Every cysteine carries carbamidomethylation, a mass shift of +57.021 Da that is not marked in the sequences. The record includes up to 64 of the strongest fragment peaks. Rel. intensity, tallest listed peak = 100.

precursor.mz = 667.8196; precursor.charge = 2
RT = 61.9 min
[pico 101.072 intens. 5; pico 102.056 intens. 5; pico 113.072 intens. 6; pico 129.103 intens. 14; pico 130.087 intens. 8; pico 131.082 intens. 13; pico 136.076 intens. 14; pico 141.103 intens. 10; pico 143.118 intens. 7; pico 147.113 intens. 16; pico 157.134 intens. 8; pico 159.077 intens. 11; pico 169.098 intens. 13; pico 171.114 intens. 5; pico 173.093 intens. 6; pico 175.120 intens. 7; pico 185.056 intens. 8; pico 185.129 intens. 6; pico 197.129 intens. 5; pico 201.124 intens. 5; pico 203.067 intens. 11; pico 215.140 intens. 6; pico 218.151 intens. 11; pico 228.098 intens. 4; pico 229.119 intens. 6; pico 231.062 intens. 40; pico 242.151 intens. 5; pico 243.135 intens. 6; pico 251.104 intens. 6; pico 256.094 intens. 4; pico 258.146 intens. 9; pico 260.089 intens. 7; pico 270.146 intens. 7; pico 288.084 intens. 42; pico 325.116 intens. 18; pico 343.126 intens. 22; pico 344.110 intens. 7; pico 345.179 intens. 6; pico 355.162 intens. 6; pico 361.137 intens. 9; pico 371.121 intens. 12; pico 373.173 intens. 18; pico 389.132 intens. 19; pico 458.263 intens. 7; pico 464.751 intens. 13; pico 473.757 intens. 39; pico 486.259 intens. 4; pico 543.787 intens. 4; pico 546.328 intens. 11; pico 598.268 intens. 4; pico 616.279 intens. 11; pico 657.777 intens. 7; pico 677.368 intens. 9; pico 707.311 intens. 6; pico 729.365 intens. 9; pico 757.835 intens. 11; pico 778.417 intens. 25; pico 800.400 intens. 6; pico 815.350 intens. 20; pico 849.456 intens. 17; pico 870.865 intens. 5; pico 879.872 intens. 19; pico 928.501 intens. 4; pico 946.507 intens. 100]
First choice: DDGTPATMSQIAK
Reliability: 0.99
Chemical formula: C54H91N15O22S
Mass error: +4.7 ppm
Intensity explained: 65%
Protein: Cytochrome c1, heme protein, mitochondrial (CYC1, P08574)
Protein positions: 256-268
Protein's organism: Homo sapiens
Measured neutral mass: 1333.625 Da
Residues whose order the peaks leave open: S9-I11
Fragment annotation: 147.113 -> y(1), 218.151 -> y(2), 546.328 -> y(5), 677.368 -> y(6), 778.417 -> y(7), 849.456 -> y(8), 946.507 -> y(9), 473.757 -> y(9)^2, 231.062 -> b(2), 288.084 -> b(3), 389.132 -> b(4), 129.103 -> y(1)-H2O, 130.087 -> y(1)-NH3, 201.124 -> y(2)-NH3, 928.501 -> y(9)-H2O, 464.751 -> y(9)-H2O^2, 543.787 -> y(11)-H2O^2, 371.121 -> b(4)-H2O, 203.067 -> a(2), 260.089 -> a(3), 361.137 -> a(4), 131.082 -> int(GT-CO), 141.103 -> int(PA-CO), 157.134 -> int(IA-CO), 159.077 -> int(GT), 169.098 -> int(PA), 173.093 -> int(AT), 185.129 -> int(IA), 242.151 -> int(QI), 270.146 -> int(TPA), 616.279 -> int(PATMSQ), 101.072 -> Q immonium

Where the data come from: Biological source: Homo sapiens. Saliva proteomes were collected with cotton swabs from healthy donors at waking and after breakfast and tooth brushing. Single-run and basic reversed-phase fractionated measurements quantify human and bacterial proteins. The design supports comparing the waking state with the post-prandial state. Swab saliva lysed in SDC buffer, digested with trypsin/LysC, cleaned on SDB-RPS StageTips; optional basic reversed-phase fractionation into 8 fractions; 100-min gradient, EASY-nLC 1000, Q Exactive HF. Recorded for this sample: material: saliva; clinical group: healthy; fraction: 8. How were the ions fragmented? By HCD.